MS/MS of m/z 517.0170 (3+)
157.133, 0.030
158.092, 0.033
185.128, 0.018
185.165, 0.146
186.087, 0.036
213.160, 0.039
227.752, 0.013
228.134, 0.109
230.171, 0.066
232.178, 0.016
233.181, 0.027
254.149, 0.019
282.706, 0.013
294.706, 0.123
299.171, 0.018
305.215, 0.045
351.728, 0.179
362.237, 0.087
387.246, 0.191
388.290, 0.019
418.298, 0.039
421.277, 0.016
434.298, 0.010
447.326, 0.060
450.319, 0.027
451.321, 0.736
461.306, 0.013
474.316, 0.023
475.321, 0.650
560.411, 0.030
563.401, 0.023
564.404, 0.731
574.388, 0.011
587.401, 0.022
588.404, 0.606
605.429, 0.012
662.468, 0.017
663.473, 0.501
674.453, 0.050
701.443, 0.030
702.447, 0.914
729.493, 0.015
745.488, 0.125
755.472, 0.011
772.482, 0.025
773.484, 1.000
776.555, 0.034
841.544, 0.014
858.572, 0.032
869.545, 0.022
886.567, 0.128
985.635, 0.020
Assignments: 451.32 -> y1 +K(tmtpro); 564.40 -> y2 +I; 282.71 -> y2++; 663.47 -> y3 +V; 776.56 -> y4 +I; 362.24 -> b1 +(tmtpro)-G; 475.32 -> b2 +L; 588.40 -> b3 +L; 702.45 -> b4 +N; 773.48 -> b5 +A; 886.57 -> b6 +I; 985.64 -> b7 +V; 434.30 -> y1-NH3; 755.47 -> b5-H2O; 869.55 -> b6-NH3; 447.33 -> a2; 560.41 -> a3; 674.45 -> a4; 745.49 -> a5; 858.57 -> a6; 157.13 -> internal-AI-CO; 158.09 -> internal-NA-CO; 185.13 -> internal-AI; 185.17 -> internal-IV-CO; 186.09 -> internal-NA; 213.16 -> internal-IV; 228.13 -> internal-LN; 299.17 -> internal-LNA; 305.22 -> cleaved tag
Peptide: (tmtpro)-GLLNAIVIK(tmtpro) (99%)
Modifications: a TMTpro tag on the N-terminus and a TMTpro tag on K9; Molecular formula: C60[13C]14H131N13[15N]4O17; Calculated monoisotopic mass: 1548.0260 Da; Bonds covered: 8 of 8; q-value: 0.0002; Source protein: Ornithine aminotransferase, mitochondrial (OAT, P04181); Residues: 375-383; Observed mass: 1548.029 Da; Order not shown by the fragments: none

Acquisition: The sample was obtained from Homo sapiens. Sample conditions: material: cells. Digestion was done with trypsin. How were the ions fragmented? By HCD.